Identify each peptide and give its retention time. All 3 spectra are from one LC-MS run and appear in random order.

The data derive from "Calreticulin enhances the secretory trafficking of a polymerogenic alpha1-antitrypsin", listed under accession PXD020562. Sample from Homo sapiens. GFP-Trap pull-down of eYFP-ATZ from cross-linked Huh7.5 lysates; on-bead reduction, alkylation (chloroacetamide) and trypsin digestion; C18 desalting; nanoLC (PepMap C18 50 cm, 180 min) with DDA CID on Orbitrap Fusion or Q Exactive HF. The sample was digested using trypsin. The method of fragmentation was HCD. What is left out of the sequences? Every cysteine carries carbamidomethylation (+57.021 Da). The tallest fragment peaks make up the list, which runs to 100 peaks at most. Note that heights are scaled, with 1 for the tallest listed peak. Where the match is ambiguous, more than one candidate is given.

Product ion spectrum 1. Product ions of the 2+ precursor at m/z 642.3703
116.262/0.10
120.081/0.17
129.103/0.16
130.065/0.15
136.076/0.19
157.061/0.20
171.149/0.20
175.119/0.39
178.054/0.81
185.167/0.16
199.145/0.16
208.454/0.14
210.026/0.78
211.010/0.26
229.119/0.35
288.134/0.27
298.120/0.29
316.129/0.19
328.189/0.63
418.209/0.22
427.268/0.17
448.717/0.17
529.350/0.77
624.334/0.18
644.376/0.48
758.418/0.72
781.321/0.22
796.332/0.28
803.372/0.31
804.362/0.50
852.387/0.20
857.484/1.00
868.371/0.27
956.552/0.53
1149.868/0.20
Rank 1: IDVVVNN[Deamidated]AGILR (prob. 98%)
Peak annotations: 175.119 y1 | 529.350 y5 | 644.376 y6 | 758.418 y7 | 857.484 y8 | 956.552 y9 | 229.119 b2 | 328.189 b3 | 171.149 int VV-CO | 199.145 int VV
Eluted at 110.4 min

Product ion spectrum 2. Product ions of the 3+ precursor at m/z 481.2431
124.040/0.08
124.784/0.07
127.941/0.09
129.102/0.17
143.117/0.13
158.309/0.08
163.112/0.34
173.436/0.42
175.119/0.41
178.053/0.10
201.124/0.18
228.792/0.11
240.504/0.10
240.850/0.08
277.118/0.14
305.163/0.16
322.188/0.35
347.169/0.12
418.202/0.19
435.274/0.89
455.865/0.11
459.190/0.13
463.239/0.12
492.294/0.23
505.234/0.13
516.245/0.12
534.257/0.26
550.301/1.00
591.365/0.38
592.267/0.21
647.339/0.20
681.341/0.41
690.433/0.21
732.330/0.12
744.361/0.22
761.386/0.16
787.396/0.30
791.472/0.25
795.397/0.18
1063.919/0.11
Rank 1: KFEELNMDLFR (prob. 99%)
Peak annotations: 175.119 y1 | 322.188 y2 | 435.274 y3 | 550.301 y4 | 681.341 y5 | 534.257 b4 | 647.339 b5 | 761.386 b6 | 305.163 y2-NH3 | 516.245 b4-H2O | 744.361 b6-NH3 | 277.118 int FE
Eluted at 111.0 min

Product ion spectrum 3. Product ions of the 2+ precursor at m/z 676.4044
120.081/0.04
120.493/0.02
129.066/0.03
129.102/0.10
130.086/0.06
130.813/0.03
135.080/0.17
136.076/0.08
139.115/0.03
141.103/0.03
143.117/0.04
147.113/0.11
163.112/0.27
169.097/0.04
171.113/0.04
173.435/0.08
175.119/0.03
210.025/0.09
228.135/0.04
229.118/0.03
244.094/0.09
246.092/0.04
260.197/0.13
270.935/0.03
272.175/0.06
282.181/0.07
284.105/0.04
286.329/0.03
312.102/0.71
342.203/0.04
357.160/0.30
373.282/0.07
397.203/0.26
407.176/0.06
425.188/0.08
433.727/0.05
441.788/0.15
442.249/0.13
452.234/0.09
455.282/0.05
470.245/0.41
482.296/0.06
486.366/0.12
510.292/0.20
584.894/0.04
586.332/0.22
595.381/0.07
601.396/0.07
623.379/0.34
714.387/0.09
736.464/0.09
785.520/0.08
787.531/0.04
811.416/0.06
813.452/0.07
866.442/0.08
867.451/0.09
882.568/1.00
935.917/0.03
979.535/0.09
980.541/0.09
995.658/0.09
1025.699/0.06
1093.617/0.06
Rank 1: CK[Crotonyl]IPALDLLIK (prob. 90%)
Peak annotations: 147.113 y1 | 260.197 y2 | 373.282 y3 | 486.366 y4 | 601.396 y5 | 785.520 y7 | 882.568 y8 | 441.788 y8^2 | 995.658 y9 | 357.160 b2 | 470.245 b3 | 866.442 b7 | 433.727 b7^2 | 979.535 b8 | 129.102 y1-H2O | 130.086 y1-NH3 | 452.234 b3-H2O | 442.249 a3 | 141.103 int PA-CO | 169.097 int PA | 229.118 int LD | 282.181 int IPA | 342.203 int LDL | 510.292 int PALDL | 623.379 int PALDLL | 867.451 b7+i | 980.541 b8+i
Eluted at 137.2 min